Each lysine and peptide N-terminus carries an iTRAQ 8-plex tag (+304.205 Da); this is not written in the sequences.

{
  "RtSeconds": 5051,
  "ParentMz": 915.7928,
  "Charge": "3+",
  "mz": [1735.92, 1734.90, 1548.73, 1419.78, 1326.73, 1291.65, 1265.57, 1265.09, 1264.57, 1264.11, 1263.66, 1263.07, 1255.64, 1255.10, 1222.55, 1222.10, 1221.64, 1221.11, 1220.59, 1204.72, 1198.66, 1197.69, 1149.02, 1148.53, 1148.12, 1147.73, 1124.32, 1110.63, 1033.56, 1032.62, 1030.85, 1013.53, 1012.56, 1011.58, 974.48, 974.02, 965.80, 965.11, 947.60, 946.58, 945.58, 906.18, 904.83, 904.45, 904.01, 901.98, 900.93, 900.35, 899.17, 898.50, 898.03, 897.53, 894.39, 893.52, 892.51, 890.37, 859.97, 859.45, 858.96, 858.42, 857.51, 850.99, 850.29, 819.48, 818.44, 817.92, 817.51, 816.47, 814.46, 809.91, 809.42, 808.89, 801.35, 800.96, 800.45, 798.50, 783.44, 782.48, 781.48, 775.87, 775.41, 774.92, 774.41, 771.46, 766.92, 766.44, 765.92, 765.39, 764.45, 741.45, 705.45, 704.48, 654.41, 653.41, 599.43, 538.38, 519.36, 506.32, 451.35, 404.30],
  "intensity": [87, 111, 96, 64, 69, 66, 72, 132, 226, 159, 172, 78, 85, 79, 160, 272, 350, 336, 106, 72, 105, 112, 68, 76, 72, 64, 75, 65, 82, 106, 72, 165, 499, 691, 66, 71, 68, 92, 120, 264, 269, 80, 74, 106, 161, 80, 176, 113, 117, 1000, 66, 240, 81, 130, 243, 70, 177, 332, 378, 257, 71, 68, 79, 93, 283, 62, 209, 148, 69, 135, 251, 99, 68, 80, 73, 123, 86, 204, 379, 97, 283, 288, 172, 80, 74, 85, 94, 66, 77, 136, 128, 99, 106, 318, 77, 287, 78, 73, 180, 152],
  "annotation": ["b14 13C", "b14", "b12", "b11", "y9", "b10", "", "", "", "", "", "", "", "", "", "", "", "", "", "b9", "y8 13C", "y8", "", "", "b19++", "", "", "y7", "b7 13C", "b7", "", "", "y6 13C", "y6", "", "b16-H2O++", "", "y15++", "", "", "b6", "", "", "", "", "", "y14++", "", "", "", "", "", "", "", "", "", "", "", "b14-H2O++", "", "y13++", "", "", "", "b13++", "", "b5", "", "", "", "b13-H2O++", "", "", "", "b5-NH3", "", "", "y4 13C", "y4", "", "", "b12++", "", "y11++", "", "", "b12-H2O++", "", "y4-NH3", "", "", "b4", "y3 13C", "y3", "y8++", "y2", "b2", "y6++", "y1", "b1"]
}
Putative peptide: VDNALQSGN[Deamidated]SQESVTEQDSK (confidence 0.80) / VDNALQ[Deamidated]SGNSQESVTEQDSK (confidence 0.10)

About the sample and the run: Sampled organism(s): Mus musculus. Protease for the digest: trypsin. Which instrument and fragmentation? Orbitrap Fusion and CID. Fragment tolerance: 0.5 m/z.